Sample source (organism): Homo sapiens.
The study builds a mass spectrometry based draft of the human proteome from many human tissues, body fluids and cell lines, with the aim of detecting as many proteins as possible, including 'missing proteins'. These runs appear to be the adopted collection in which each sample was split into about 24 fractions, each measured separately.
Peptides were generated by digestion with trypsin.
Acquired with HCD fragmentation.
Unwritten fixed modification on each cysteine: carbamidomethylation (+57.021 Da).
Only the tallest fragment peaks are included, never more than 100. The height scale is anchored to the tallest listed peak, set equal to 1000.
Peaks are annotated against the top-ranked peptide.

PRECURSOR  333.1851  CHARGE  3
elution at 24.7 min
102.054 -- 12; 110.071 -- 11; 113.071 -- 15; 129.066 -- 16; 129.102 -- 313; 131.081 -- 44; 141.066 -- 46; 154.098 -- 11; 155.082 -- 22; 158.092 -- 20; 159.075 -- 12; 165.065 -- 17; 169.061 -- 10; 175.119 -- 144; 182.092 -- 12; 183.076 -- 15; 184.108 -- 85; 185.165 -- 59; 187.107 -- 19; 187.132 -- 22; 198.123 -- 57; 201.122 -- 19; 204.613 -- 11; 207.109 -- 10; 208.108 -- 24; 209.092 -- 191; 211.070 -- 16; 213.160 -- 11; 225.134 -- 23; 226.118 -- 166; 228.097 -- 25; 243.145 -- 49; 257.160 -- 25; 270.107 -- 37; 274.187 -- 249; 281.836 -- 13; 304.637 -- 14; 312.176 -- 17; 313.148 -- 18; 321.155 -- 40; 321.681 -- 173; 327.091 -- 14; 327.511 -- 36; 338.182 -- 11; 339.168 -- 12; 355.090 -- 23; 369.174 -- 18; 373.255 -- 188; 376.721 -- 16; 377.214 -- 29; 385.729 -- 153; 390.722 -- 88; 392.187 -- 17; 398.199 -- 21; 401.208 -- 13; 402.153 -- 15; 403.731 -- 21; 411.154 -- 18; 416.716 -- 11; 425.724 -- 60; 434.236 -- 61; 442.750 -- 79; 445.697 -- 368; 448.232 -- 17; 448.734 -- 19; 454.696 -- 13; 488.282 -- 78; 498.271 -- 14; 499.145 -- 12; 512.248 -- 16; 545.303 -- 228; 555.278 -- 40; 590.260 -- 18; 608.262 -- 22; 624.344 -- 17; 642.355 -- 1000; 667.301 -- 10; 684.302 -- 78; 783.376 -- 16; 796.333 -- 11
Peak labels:
175.119  y1+
274.187  y2+
373.255  y3+
187.132  y3++
488.282  y4+
545.303  y5+
642.355  y6+
321.681  y6++
385.729  y7++
442.750  y8++
228.097  b2+
313.148  b6++
158.092  y1-NH3+
257.160  y2-NH3+
624.344  y6-H2O+
376.721  y7-H2O++
377.214  y7-NH3++
434.236  y8-NH3++
211.070  b2-NH3+
338.182  b3-H2O+
339.168  b3-NH3+
608.262  b6-NH3+
304.637  b6-NH3++
327.511  parent-NH3+++
155.082  int. PG
243.145  int. NK
270.107  int. PGD
369.174  int. PGDV
Likeliest peptide: [Acetyl]-ANKPGDVVR
Confidence: secure, 99%
Alternative assignments: none in contention
Modifications: acetylation on the N-terminus
Calculated mass: 996.5352 Da
Precursor error: -1.8 ppm
Matched intensity: 56%
From protein: Cytosol aminopeptidase (LAP3, P28838)
Species: Homo sapiens
Measured neutral mass: 996.533 Da
Order taken from the database: none